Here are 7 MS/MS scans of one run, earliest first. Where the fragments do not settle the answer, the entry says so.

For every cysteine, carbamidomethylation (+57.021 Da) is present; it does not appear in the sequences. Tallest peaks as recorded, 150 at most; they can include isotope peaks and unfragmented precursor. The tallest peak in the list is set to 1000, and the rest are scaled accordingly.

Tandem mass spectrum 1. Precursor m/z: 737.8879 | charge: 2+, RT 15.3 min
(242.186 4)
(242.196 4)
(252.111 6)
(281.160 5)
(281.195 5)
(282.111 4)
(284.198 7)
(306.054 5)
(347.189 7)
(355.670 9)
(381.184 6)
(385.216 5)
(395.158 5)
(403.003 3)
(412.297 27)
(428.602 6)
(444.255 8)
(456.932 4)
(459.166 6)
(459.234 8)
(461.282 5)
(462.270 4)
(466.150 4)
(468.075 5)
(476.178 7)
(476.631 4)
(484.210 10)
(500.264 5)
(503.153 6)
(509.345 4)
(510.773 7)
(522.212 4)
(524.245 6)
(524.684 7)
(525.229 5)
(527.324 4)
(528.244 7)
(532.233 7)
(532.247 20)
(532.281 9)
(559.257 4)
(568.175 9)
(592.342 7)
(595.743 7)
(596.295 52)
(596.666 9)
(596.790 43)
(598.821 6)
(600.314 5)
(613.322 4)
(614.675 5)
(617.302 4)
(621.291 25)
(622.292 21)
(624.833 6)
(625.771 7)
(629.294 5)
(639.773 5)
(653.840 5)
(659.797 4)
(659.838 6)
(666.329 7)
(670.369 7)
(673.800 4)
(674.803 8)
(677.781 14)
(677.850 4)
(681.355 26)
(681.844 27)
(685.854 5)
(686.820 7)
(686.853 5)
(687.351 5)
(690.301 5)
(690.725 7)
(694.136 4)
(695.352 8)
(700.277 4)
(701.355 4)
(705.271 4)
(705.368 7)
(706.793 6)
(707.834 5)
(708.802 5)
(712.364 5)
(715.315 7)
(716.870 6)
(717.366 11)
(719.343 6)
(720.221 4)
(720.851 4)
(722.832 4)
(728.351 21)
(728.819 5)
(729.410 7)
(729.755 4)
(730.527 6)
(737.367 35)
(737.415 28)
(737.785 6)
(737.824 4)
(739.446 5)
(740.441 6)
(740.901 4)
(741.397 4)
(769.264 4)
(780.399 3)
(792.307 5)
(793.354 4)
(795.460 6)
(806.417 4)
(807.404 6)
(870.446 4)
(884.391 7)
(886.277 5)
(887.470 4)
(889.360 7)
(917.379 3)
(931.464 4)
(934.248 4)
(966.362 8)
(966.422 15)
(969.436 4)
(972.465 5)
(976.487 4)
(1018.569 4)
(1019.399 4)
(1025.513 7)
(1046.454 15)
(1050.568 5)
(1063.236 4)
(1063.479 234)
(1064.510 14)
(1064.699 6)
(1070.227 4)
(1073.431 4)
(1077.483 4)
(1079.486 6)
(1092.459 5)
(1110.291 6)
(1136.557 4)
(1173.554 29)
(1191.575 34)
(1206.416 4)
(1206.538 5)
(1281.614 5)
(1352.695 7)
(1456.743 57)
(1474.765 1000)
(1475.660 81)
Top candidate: IGIKPCSEEGTKR
Confidence in the match: 0.90
Modified residues: only the fixed ones
Chemical formula: C61H107N19O21S
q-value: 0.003
Fragment matches: y(4) (461.28) | y(7) (806.42) | y(8) (966.42) | y(9) (1063.48) | y(9)^2 (532.25) | y(10) (1191.58) | y(10)^2 (596.30) | y(12)^2 (681.36) | b(3) (284.20) | b(4) (412.30) | b(5) (509.35) | y(4)-NH3 (444.26) | y(6)-H2O (701.36) | y(9)-NH3 (1046.45) | y(10)-H2O (1173.55) | p (1474.77)

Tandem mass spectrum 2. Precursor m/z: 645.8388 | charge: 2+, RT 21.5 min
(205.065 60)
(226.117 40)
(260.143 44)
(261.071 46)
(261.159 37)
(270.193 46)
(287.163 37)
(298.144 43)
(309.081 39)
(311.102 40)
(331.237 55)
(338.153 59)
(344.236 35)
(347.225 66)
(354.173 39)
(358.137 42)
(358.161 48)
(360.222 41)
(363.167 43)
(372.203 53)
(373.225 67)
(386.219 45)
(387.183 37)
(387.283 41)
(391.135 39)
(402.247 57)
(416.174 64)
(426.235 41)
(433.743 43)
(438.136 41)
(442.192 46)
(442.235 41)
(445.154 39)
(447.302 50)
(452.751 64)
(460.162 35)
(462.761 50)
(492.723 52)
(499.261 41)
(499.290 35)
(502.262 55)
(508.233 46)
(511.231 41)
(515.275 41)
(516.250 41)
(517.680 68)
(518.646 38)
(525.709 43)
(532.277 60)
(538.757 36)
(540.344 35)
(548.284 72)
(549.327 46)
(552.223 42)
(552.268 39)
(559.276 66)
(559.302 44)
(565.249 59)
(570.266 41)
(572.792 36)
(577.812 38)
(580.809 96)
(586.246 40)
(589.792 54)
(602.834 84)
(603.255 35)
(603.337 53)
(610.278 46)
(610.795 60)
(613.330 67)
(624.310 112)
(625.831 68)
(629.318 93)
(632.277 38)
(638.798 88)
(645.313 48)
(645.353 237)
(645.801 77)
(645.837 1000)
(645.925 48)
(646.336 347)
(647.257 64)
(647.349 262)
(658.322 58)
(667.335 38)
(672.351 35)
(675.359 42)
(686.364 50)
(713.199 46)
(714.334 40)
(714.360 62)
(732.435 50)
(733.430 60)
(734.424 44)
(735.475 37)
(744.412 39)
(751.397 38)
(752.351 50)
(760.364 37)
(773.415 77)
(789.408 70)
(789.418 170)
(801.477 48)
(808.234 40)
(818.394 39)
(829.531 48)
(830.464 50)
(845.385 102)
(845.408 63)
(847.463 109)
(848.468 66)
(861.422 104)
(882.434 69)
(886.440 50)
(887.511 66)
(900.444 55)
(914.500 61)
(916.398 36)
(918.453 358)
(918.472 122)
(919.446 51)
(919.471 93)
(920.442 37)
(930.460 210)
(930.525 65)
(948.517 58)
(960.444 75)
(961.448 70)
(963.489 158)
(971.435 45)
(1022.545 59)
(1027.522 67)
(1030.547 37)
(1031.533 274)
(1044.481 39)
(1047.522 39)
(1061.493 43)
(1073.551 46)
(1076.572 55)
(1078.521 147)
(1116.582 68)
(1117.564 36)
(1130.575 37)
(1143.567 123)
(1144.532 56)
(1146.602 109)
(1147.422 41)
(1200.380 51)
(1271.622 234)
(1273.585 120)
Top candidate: MKLEGGNDVSLK
Confidence in the match: 0.99
Modified residues: none
Chemical formula: C54H95N15O19S
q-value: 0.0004
Fragment matches: y(3) (347.23) | y(6) (675.36) | y(8) (789.41) | y(9) (918.45) | y(10) (1031.53) | b(2) (260.14) | b(3) (373.23) | b(4) (502.26) | b(8) (845.39) | b(10)^2 (516.25) | b(11)^2 (572.79) | y(9)-H2O (900.44) | p^2 (645.84) | p^2 13C (646.34)

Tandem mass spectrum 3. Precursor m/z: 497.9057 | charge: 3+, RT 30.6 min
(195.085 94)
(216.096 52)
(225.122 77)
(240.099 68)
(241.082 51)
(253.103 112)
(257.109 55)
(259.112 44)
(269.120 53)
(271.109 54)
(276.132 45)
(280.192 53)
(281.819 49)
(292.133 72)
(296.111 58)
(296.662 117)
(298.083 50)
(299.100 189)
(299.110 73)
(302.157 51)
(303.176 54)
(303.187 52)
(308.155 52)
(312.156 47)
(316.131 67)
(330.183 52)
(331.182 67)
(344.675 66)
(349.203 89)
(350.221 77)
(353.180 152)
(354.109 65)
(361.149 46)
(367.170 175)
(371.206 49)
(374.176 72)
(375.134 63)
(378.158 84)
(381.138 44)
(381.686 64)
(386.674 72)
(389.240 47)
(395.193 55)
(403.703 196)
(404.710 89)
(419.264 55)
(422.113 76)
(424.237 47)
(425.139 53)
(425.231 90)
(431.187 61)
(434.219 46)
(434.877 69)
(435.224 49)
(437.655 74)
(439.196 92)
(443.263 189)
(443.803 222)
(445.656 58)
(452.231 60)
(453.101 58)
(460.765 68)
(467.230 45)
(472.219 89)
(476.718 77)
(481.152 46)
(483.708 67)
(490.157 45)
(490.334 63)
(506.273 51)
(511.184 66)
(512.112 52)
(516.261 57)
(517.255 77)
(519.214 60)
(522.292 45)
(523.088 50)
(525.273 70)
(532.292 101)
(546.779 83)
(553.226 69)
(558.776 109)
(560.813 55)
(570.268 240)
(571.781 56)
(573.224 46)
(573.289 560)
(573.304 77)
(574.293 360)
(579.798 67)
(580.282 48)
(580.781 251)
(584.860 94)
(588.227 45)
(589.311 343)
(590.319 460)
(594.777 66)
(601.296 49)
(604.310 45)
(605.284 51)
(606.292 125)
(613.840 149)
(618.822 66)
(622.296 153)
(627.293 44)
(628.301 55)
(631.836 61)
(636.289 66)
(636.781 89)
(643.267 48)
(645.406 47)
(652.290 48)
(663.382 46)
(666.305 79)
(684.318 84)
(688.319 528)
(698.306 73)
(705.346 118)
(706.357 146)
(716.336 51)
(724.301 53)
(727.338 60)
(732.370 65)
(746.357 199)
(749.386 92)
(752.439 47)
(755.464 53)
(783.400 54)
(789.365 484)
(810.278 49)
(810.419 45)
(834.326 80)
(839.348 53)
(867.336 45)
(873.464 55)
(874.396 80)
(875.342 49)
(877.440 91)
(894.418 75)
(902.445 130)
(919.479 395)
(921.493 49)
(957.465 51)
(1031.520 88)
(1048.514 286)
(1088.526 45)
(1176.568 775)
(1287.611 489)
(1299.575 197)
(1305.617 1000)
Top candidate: WEQELTDMRQR
Confidence in the match: 0.99
Modified residues: none
Chemical formula: C62H98N20O21S
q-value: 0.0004
Fragment matches: y(2) (303.18) | y(4) (590.32) | y(5) (705.35) | y(5)^2 (353.18) | y(6)^2 (403.70) | y(7) (919.48) | y(8) (1048.51) | y(9) (1176.57) | y(10) (1305.62) | b(2) (316.13) | b(4) (573.22) | y(4)-NH3 (573.29) | y(5)-NH3 (688.32) | y(6)-NH3 (789.37) | y(6)-NH3^2 (395.19) | y(7)-NH3 (902.45) | y(8)-NH3^2 (516.26) | y(9)-H2O^2 (579.80) | y(9)-NH3^2 (580.28) | y(10)-H2O (1287.61) | b(10)-H2O (1299.58) | p^2 (746.36) | y(4)-NH3 13C (574.29)

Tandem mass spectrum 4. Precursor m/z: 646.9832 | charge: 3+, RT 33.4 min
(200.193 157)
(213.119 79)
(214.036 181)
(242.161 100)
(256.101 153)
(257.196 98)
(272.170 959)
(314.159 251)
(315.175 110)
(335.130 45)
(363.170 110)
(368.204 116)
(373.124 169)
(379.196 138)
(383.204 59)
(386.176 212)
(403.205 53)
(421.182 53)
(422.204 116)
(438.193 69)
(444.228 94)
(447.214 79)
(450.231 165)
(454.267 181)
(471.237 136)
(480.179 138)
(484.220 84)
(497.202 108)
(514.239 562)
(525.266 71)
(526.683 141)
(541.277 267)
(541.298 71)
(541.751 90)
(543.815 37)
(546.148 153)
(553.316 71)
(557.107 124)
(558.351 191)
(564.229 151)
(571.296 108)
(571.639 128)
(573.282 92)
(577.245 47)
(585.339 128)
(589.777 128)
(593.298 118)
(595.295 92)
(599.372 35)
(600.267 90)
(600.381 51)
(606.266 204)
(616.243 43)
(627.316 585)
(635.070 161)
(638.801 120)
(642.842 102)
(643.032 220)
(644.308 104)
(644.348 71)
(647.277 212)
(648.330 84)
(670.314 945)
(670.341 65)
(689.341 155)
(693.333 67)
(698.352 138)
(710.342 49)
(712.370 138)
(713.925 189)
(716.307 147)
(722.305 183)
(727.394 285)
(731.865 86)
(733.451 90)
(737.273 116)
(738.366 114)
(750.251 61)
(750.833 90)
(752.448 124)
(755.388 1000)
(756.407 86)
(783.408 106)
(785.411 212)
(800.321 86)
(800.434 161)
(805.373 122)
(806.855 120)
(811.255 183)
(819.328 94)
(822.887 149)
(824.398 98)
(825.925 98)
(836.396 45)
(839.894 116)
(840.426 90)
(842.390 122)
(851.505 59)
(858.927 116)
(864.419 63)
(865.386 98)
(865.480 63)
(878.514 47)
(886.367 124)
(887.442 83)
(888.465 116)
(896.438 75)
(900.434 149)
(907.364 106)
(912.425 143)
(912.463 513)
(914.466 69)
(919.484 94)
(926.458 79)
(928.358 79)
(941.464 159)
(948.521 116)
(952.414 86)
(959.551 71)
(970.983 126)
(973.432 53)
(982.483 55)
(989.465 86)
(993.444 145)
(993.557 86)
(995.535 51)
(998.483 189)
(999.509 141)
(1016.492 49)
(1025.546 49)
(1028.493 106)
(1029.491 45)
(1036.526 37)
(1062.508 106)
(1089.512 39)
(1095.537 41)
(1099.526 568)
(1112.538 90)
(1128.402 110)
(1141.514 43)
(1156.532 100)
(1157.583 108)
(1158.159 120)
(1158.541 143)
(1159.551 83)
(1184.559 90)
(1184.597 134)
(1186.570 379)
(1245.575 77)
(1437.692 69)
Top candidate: (carb)-RADQIQWSAGIEPGDPR
Confidence in the match: 0.80
Fragment matches: y(2) (272.17) | y(4) (444.23) | y(5) (541.28) | y(6) (670.31) | y(7) (783.41) | y(8) (840.43) | y(10) (998.48) | y(11) (1184.56) | b(3) (386.18) | b(4) (514.24) | b(5) (627.32) | b(5)^2 (314.16) | b(6) (755.39) | b(7) (941.46) | b(7)^2 (471.24) | b(8) (1028.49) | b(9) (1099.53) | b(10) (1156.53) | y(7)-H2O^2 (383.20) | b(4)-NH3 (497.20) | b(6)-NH3 (738.37) | b(9)-NH3^2 (541.75) | b(8) 13C (1029.49)

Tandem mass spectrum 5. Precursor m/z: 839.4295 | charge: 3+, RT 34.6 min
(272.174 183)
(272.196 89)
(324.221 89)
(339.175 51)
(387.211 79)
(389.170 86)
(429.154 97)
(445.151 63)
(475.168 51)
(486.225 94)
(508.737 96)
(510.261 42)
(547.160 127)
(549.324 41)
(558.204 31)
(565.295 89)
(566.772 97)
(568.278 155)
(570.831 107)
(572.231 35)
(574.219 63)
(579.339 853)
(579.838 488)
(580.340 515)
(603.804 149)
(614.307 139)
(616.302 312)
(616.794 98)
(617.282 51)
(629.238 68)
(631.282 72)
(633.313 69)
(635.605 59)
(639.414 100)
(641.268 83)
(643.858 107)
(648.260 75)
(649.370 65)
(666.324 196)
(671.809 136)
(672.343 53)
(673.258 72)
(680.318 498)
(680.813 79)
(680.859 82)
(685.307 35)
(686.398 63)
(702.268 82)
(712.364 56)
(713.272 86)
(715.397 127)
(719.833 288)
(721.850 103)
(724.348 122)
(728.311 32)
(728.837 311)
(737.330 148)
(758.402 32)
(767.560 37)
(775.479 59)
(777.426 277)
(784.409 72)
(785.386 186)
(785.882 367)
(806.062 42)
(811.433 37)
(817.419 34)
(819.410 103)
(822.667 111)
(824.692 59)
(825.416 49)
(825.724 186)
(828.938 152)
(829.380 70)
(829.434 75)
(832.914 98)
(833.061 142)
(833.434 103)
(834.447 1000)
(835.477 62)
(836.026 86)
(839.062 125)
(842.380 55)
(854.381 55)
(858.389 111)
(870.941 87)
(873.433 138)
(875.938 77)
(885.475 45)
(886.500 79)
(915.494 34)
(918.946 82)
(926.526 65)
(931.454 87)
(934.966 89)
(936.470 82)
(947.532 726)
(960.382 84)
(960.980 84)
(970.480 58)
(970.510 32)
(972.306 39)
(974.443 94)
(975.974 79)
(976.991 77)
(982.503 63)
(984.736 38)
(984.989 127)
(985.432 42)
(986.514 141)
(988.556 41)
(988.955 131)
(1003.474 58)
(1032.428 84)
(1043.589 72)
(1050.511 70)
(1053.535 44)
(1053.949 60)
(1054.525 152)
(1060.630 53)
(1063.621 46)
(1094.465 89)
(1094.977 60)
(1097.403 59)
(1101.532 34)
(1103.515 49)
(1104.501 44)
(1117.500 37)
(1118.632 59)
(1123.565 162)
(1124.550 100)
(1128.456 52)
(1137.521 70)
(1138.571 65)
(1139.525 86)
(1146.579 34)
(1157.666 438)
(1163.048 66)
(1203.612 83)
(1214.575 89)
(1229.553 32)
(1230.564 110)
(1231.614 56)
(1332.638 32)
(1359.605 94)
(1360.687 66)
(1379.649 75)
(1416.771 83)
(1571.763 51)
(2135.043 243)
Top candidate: LDQEKVATTDEEPILGQTYLPR
Confidence in the match: 0.99
Modified residues: none
Chemical formula: C110H178N28O39
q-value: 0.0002
Fragment matches: y(2) (272.17) | y(5) (649.37) | y(6) (777.43) | y(7) (834.45) | y(8) (947.53) | y(9) (1060.63) | y(10) (1157.67) | y(10)^2 (579.34) | y(11)^2 (643.86) | b(4) (486.23) | b(5) (614.31) | b(7) (784.41) | b(8) (885.48) | b(9) (986.51) | b(10) (1101.53) | b(12)^2 (680.32) | b(13)^2 (728.84) | b(14)^2 (785.39) | b(18)^2 (984.99) | y(7)-NH3 (817.42) | y(9)-NH3 (1043.59) | y(10)-NH3^2 (570.83) | b(12)-NH3^2 (671.81) | b(13)-H2O^2 (719.83) | b(15)-H2O^2 (832.91) | b(18)-H2O^2 (975.97) | p-H2O^3 (833.43) | int. TDEE (475.17) | y(10)^2 13C (579.84) | y(10)^2 13C2 (580.34) | b(12)^2 13C (680.81)

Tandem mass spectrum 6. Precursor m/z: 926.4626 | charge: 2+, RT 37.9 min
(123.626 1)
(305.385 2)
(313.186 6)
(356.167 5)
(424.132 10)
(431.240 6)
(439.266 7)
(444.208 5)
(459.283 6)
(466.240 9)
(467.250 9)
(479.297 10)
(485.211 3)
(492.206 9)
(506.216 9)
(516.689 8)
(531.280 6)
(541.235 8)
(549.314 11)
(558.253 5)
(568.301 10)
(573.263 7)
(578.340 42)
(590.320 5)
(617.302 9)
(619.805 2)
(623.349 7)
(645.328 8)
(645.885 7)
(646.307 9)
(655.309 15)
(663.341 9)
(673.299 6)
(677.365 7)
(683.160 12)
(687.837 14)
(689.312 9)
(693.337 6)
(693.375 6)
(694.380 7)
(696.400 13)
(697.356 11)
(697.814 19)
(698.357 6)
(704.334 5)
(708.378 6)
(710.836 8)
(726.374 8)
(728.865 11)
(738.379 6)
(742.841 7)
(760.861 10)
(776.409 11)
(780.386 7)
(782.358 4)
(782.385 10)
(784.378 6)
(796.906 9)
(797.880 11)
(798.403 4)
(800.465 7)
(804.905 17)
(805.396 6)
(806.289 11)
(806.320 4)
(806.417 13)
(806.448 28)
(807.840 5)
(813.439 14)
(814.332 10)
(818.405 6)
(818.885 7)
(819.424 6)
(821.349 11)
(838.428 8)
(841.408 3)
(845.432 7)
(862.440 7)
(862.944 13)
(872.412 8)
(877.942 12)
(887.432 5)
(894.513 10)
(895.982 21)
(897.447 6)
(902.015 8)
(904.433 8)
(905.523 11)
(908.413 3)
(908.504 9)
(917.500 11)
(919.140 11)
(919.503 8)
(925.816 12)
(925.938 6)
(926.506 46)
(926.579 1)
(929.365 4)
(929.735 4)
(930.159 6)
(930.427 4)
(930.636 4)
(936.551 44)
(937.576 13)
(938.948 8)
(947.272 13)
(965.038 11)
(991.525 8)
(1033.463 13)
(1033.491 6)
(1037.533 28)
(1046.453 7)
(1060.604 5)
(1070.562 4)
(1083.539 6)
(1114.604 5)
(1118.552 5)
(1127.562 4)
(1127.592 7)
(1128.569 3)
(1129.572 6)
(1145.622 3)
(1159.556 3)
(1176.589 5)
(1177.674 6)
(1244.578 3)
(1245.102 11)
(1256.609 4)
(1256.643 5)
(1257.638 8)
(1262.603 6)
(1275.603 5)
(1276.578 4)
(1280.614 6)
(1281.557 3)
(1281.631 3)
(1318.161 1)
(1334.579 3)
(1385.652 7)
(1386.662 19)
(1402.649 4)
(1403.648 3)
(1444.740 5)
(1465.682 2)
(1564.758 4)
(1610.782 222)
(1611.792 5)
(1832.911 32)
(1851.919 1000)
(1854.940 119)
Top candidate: AGLPGAEEGYTLDQFRK
Confidence in the match: 0.75
Fragment matches: y(4) (578.34) | y(5) (693.38) | y(6) (806.45) | y(8) (1070.56) | y(9) (1127.59) | y(10) (1256.64) | y(11) (1385.65) | y(11)^2 (693.34) | y(12)^2 (728.87) | y(14) (1610.78) | y(15)^2 (862.44) | b(9) (782.36) | b(12) (1159.56) | b(14) (1402.65) | y(10)-H2O^2 (619.81) | p (1851.92) | y(15)^2 13C (862.94) | b(14) 13C (1403.65) | y(14) 13C (1611.79)

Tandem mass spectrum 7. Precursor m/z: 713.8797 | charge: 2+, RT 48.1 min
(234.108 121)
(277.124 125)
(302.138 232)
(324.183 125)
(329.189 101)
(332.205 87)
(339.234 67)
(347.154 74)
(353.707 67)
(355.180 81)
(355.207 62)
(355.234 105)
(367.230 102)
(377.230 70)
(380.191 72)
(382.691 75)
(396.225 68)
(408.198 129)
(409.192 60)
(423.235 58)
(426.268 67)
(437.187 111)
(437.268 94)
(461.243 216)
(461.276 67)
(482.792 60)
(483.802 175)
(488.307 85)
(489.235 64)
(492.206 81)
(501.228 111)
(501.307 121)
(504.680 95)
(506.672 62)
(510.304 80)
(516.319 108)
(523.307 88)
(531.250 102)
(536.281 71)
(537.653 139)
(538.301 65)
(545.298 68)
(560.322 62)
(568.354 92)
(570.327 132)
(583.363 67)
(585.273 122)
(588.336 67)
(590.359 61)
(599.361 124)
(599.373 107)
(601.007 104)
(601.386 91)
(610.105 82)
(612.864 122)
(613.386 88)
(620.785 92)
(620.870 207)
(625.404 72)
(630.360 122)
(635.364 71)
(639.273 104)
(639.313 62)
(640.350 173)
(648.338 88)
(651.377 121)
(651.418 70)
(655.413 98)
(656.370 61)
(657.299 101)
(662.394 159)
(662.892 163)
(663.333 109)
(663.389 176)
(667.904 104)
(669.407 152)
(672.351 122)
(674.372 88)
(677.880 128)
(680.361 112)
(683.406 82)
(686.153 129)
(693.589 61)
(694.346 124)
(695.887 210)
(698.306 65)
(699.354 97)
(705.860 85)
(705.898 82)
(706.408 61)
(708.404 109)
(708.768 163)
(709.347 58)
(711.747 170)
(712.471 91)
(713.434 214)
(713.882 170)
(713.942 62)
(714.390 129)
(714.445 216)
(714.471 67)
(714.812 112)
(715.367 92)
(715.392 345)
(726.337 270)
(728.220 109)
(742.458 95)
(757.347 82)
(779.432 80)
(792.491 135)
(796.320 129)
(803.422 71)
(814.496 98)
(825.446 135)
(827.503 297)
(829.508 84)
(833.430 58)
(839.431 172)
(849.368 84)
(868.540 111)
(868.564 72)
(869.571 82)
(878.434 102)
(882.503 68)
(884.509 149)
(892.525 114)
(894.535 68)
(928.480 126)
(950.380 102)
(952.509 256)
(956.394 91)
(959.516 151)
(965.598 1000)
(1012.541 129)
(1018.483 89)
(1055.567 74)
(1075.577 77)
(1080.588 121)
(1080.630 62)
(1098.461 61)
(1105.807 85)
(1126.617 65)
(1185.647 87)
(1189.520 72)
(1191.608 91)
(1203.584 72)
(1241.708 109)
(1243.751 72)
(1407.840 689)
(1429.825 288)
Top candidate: SDVPQGAAILGAISGA
Confidence in the match: 0.75
Fragment matches: y(3) (234.11) | y(7) (588.34) | b(3) (302.14) | b(8) (726.34) | b(9) (839.43) | b(10) (952.51) | b(12) (1080.59) | y(4)-H2O (329.19) | y(7)-H2O (570.33) | y(8)-H2O (683.41) | y(11)-H2O (882.50) | p^2 (713.88) | p^2 13C (714.39)

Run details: Species in the dataset: Saccharomyces cerevisiae and Escherichia coli str. K-12 substr. W3110. The study develops a workflow to enrich newly synthesised proteins labelled by BONCAT (azidohomoalanine) using click chemistry and streptavidin affinity capture for metaproteomics. It was tested on a mixture of AHA-labelled E. coli shifted from glucose to lactose and unlabelled yeast. It was then applied to a laboratory biogas reactor community shifted from glucose to ethanol. Experimental condition: extract: newly synthesised protein eluate (amino acid-blocked streptavidin beads). Proteins were cut into peptides with trypsin. Measurements were performed with Bruker Daltonics timsTOF series as the instrument.